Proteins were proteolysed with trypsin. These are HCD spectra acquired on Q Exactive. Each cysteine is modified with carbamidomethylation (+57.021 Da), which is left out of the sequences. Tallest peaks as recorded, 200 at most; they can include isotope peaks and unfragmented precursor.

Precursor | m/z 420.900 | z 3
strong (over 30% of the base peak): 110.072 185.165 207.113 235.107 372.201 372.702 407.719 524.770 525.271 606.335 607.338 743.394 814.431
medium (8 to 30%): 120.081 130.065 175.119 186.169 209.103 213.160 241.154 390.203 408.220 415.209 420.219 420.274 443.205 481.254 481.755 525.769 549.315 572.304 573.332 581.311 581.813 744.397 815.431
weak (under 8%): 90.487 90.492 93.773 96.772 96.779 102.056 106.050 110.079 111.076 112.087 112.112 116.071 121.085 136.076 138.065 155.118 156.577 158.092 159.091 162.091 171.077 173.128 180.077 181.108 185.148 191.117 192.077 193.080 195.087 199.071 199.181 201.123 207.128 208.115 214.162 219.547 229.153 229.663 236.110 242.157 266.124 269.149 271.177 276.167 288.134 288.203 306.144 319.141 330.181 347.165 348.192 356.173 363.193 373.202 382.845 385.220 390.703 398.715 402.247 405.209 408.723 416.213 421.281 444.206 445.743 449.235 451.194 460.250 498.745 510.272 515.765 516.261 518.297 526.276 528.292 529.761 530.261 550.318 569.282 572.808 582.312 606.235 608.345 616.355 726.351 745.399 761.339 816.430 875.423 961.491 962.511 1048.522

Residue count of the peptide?
Number of residues: 11.

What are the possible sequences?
{"VLSFAHGFNIR": "99%"}

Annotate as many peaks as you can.
606.34 [y5]; 185.17 [a2]; 372.20 [y6^2]; 524.77 [y9^2]; 110.07 [immonium H]; 207.11 [int(SF-CO)]; 743.39 [y6]; 525.27 [y9^2 iso1]; 372.70 [y6^2 iso1]; 407.72 [y7^2]; 814.43 [y7]; 607.34 [y5 iso1]; 235.11 [int(SF)]; 120.08 [immonium F]; 581.31 [y10^2]; 744.40 [y6 iso1]; 213.16 [b2]; 175.12 [y1]; 581.81 [y10^2 iso1]; 481.25 [y8^2]; 815.43 [y7 iso1]; 408.22 [y7^2 iso1]; 549.32 [y4]; 209.10 [int(AH)]; 525.77 [y9^2 iso2]; 443.21 [int(SFAH)]; 572.30 [y10-H2O^2]; 481.76 [y8^2 iso1]; 186.17 [a2 iso1]; 330.18 [int(LSF-H2O)]; 181.11 [int(AH-CO)]; 402.25 [y3]; 173.13 [int(LS-CO)]; 306.14 [int(SFA)]; 961.49 [y8]; 201.12 [int(LS)]; 550.32 [y4 iso1]; 515.77 [y9-H2O^2]; 572.81 [y10-H2O^2 iso1]; 208.12 [int(SF-CO) iso1]; 745.40 [y6 iso2]; 158.09 [y1-NH3]; 288.13 [int(SFA-H2O)]; 408.72 [y7^2 iso2]; 582.31 [y10^2 iso2]; 444.21 [int(SFAH) iso1]; 608.35 [y5 iso2]; 816.43 [y7 iso2]; 288.20 [y2]; 356.17 [int(FAH)]; 195.09 [int(HG)]; 121.09 [immonium F iso1]; 385.22 [y3-NH3]; 112.09 [immonium R-NH3]; 236.11 [int(SF) iso1]; 111.08 [immonium H iso1]; 1048.52 [y9]; 271.18 [y2-NH3]; 526.28 [y9^2 iso3]; 518.30 [b5]; 319.14 [int(GFN)]; 348.19 [int(LSF)]; 214.16 [b2 iso1]; 373.20 [y6^2 iso2]; 266.12 [int(AHG)]

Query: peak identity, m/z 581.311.
That's y10^2 at m/z 581.311, in other words the last 10 residues (LSFAHGFNIR), charge 2+.

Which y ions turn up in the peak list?
y1, y2, y3, y4, y5, y6, y7, y8, y9 and y10.

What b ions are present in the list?
b2 and b5.

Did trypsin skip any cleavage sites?
None.